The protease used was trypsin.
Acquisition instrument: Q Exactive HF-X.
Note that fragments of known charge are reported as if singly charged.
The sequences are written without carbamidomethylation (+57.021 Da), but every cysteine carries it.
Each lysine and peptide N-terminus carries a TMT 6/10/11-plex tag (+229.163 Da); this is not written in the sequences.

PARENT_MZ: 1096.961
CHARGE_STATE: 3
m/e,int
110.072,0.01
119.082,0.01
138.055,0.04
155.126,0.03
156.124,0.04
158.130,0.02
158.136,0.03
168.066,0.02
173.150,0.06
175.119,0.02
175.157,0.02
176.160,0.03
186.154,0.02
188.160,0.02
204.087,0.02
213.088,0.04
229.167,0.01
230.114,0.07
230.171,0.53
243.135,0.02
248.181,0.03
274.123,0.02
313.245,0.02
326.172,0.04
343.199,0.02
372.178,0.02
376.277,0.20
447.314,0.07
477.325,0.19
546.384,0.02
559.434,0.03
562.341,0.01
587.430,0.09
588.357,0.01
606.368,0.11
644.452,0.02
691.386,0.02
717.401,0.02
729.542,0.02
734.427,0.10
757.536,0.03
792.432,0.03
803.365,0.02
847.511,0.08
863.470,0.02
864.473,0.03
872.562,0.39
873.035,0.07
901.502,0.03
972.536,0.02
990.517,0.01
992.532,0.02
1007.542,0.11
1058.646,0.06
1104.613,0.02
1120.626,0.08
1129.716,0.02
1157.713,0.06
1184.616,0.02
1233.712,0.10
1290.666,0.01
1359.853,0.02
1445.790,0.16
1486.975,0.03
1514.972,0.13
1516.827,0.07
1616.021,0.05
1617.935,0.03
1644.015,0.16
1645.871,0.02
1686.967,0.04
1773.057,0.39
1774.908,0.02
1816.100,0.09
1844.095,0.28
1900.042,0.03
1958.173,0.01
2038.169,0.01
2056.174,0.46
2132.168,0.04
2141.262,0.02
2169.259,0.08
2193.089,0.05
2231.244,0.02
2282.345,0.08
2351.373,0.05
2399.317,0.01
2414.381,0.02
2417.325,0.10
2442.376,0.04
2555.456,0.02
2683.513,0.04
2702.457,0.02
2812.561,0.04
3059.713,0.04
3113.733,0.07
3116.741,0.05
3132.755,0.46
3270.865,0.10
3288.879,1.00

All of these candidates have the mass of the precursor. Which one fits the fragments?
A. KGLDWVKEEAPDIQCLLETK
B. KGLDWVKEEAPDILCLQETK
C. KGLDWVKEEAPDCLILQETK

Candidate B. b and y ions matched to peaks: 27 for A, 33 for B and 29 for C.

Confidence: secure, 99%
Annotation: y1 (376.277) | y2 (477.325) | y3 (606.368) | y4 (734.427) | y5 (847.511) | y6 (1007.542) | y7 (1120.626) | y8 (1233.712) | y10 (1445.790) | y11 (1516.827) | y12 (1645.871) | y13 (1774.908) | y14 (2132.168) | y15 (2231.244) | y16 (2417.325) | y19 (2702.457) | b1 (587.430) | b2 (644.452) | b3 (757.536) | b4 (872.562) | b5 (1058.646) | b6 (1157.713) | b7 (1514.972) | b8 (1644.015) | b9 (1773.057) | b10 (1844.095) | b12 (2056.174) | b13 (2169.259) | b14 (2282.345) | b15 (2442.376) | b16 (2555.456) | b17 (2683.513) | b18 (2812.561) | y3-H2O (588.357) | y4-NH3 (717.401) | y6-NH3 (990.517) | y16-H2O (2399.317) | b12-H2O (2038.169) | a1 (559.434) | a3 (729.542) | a6 (1129.716) | a7 (1486.975) | a8 (1616.021) | a10 (1816.100) | a13 (2141.262) | a15 (2414.381) | precursor (3288.879) | int(PD) (213.088) | int(LC) (274.123) | int(PDI) (326.172) | tag ion (230.171)